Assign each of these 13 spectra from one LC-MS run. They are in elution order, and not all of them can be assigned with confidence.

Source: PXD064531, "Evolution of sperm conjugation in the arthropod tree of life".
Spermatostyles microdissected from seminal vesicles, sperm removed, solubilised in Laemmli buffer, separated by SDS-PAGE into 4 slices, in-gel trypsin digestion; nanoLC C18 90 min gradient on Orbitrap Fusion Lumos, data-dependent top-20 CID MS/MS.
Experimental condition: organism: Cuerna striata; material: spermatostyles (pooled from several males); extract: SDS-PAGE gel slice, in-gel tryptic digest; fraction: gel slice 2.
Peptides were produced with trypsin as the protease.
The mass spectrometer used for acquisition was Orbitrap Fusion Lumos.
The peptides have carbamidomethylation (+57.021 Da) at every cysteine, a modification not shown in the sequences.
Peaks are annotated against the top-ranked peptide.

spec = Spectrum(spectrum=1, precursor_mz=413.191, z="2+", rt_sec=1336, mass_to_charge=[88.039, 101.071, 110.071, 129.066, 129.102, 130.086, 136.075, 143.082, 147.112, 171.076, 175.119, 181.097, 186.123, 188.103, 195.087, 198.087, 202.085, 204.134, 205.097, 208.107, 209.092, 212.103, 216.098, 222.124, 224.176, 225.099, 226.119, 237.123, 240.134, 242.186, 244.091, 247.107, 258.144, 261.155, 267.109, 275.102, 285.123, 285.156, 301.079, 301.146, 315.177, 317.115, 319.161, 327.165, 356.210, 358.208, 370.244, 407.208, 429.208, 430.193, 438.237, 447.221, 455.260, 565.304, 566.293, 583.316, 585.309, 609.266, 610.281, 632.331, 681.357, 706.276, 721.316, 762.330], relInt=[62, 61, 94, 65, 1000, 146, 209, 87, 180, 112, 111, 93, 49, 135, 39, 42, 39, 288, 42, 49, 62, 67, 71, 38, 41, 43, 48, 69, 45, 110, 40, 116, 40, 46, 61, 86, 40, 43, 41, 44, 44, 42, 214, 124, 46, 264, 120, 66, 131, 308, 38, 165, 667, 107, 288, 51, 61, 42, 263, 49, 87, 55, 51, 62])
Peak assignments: 147.112 is y(1), 204.134 is y(2), 319.161 is y(3), 447.221 is y(4), 610.281 is y(5), 216.098 is b(2), 129.102 is y(1)-H2O, 130.086 is y(1)-NH3, 186.123 is y(2)-H2O, 429.208 is y(4)-H2O, 430.193 is y(4)-NH3, 198.087 is b(2)-H2O, 188.103 is a(2), 88.039 is imm. D, 101.071 is imm. Q, 136.075 is imm. Y
Interpretation: NTYQDGK, 90%
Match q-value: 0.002; Protein: Citrate synthase (g.23397, A0A1B6FW63); Protein positions: 221-227; Precursor neutral mass: 824.367 Da

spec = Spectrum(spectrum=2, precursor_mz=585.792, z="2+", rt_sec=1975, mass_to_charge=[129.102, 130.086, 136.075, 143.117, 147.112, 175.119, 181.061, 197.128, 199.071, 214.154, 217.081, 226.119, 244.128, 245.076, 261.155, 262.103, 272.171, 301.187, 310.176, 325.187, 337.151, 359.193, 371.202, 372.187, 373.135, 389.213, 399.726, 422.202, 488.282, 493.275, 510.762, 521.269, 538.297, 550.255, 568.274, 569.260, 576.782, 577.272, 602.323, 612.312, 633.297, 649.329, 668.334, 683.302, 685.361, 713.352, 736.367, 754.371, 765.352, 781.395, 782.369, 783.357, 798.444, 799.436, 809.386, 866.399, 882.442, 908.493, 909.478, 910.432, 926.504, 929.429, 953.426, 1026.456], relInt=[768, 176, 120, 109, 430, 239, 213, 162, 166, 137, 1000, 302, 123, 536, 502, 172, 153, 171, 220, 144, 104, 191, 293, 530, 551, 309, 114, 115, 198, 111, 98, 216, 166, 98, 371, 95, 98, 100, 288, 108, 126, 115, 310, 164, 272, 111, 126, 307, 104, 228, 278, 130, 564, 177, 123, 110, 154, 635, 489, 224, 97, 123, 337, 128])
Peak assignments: no assignments
Interpretation: no peptide assigned
Precursor neutral mass: 1169.569 Da

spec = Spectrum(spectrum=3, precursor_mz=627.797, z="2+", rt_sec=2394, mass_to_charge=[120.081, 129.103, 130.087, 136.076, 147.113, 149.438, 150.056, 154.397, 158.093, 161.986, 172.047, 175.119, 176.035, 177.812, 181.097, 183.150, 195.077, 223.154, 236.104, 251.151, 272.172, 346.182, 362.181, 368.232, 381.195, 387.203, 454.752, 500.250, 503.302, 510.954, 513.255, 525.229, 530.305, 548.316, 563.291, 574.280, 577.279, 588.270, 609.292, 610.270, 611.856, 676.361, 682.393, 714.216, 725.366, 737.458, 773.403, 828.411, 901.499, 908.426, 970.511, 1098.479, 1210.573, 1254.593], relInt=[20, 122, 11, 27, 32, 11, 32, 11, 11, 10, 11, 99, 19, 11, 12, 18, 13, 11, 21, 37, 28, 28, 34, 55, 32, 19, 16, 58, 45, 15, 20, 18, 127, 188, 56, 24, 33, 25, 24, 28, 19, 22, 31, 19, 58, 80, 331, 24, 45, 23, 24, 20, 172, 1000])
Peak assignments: no assignments
Interpretation: unassigned
Precursor neutral mass: 1253.579 Da

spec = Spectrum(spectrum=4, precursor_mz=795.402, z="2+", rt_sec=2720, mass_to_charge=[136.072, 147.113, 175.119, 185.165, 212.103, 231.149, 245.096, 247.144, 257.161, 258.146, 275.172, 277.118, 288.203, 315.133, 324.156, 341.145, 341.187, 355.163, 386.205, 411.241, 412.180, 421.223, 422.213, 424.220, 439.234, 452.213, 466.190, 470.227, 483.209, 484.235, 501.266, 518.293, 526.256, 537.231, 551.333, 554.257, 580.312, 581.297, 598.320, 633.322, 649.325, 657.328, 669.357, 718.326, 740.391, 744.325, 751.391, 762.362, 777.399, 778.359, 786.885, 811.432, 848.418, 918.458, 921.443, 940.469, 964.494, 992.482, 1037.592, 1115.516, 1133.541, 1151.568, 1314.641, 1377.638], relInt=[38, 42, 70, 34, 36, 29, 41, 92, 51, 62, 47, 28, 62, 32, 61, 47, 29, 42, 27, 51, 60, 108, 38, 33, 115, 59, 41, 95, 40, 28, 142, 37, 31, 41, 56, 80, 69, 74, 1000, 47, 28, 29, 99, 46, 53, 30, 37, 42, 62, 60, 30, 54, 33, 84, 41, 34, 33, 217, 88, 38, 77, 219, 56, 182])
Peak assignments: no assignments
Interpretation: no peptide assigned
Precursor neutral mass: 1588.789 Da

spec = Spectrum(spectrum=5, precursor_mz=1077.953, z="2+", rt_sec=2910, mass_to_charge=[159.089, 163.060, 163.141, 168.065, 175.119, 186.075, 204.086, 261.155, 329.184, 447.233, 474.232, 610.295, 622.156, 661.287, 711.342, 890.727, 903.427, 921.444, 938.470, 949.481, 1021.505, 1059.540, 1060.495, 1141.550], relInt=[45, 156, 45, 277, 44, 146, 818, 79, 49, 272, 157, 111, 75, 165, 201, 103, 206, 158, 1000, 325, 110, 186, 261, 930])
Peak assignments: no assignments
Interpretation: unknown
Precursor neutral mass: 2153.891 Da

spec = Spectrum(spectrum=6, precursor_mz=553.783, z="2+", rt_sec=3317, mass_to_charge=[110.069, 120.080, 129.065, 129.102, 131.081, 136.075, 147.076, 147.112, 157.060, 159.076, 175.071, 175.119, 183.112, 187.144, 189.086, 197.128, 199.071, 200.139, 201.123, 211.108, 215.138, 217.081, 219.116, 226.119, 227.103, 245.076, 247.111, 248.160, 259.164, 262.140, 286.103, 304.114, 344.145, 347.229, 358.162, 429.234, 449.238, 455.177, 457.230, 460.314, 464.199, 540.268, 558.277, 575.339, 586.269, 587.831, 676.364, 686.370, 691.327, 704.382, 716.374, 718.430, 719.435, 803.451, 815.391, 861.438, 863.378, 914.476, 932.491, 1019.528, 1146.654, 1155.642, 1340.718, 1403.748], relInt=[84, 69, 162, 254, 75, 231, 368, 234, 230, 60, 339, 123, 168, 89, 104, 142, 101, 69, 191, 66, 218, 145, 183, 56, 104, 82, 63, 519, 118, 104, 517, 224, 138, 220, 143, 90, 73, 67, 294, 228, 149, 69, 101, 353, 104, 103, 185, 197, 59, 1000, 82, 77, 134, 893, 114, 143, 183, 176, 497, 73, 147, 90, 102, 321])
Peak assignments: no assignments
Interpretation: unassigned
Precursor neutral mass: 1105.551 Da

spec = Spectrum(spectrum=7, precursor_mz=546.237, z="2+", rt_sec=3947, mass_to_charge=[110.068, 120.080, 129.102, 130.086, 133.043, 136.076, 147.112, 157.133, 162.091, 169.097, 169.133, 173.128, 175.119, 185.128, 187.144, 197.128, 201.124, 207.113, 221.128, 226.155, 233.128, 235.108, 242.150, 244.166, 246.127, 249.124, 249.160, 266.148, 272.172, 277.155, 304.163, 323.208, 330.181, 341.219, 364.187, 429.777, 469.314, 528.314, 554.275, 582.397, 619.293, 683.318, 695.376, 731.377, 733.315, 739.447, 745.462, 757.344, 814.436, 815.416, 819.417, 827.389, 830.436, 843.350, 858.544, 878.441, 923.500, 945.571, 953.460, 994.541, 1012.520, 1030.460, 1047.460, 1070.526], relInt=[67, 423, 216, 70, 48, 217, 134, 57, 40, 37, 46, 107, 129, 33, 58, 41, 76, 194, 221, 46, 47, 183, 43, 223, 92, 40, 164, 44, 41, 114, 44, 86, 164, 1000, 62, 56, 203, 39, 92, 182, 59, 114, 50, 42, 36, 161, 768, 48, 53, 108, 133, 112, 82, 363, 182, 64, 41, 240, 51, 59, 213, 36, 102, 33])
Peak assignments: 175.119 is y(1), 554.275 is y(4), 683.318 is y(5), 843.350 is y(6), 249.124 is b(2), 221.128 is a(2), 120.080 is imm. F, 133.043 is imm. C(cam)
Interpretation: TFCEMTFR, 70%
Precursor neutral mass: 1090.459 Da

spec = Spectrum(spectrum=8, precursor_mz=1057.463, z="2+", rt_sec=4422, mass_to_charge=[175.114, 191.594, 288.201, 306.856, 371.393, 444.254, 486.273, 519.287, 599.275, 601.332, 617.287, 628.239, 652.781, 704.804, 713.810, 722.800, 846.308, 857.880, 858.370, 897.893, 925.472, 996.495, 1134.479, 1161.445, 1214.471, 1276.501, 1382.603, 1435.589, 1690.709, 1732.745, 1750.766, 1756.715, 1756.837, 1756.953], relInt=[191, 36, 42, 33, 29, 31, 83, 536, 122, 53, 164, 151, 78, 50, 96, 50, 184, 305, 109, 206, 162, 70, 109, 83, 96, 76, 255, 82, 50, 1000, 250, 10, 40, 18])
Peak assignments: no assignments
Interpretation: no reliable match
Precursor neutral mass: 2112.911 Da

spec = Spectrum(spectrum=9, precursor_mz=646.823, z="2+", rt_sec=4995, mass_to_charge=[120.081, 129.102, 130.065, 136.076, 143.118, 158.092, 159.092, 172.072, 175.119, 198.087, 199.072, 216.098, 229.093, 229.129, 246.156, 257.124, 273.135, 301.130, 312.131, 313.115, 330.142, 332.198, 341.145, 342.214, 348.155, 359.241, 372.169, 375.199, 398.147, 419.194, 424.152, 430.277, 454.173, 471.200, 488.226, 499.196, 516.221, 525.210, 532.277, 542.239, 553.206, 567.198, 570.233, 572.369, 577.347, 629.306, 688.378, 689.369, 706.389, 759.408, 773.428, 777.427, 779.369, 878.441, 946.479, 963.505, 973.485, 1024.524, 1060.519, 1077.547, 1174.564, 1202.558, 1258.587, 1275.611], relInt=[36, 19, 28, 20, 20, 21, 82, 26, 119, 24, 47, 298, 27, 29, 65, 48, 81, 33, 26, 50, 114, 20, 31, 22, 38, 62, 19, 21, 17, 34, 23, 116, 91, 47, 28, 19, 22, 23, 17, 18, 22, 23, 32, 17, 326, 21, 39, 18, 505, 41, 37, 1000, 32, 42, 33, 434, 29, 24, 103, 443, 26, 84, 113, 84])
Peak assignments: no assignments
Interpretation: unassigned
Precursor neutral mass: 1291.631 Da

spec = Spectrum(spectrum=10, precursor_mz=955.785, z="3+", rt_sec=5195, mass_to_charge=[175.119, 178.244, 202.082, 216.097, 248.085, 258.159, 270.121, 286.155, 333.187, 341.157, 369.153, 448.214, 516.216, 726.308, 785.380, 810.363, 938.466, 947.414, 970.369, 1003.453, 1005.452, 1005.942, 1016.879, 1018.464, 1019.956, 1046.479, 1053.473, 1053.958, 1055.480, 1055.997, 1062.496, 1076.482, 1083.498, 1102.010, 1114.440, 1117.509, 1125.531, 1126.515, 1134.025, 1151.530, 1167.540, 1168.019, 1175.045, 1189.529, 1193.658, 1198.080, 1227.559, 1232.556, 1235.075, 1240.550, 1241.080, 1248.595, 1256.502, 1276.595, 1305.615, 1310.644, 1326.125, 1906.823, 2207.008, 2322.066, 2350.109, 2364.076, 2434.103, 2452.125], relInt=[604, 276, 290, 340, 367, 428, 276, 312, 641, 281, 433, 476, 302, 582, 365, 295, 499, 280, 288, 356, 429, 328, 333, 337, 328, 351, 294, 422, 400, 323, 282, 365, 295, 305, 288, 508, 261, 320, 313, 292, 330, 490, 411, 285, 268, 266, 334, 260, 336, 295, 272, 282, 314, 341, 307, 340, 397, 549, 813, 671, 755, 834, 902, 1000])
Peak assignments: no assignments
Interpretation: unidentified
Precursor neutral mass: 2864.333 Da

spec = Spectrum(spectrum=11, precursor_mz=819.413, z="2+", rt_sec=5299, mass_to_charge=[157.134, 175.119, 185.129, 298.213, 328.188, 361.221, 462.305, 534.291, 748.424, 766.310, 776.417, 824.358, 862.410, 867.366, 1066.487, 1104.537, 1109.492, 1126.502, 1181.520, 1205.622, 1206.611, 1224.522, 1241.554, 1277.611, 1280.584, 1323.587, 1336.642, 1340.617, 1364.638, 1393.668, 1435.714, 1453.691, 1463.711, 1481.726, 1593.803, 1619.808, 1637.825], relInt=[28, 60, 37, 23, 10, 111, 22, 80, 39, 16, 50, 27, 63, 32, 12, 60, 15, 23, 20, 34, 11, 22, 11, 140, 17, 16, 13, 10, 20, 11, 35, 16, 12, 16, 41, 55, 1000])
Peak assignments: no assignments
Interpretation: no reliable match
Precursor neutral mass: 1636.811 Da

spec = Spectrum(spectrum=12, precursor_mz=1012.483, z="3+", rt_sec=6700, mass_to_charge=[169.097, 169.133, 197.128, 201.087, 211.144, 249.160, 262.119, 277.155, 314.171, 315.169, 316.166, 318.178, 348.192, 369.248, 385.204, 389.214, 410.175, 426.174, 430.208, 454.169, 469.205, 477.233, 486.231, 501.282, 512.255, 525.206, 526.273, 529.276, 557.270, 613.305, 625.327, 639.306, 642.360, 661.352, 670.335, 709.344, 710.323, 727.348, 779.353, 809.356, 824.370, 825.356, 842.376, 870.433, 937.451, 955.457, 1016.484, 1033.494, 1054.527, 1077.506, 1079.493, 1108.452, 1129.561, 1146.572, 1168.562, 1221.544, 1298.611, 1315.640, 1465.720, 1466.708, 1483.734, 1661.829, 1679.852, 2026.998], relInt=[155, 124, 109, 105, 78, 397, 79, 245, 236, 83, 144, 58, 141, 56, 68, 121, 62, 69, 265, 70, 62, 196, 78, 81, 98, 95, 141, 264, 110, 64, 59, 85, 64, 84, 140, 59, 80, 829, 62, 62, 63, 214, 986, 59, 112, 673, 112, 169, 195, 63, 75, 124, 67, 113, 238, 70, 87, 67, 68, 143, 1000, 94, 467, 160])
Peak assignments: no assignments
Interpretation: not identified
Precursor neutral mass: 3034.427 Da

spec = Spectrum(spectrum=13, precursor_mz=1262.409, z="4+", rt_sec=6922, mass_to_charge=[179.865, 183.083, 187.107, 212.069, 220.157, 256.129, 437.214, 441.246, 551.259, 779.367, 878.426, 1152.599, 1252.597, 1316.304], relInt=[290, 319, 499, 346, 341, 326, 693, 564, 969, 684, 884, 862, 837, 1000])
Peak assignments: no assignments
Interpretation: no confident match
Precursor neutral mass: 5045.607 Da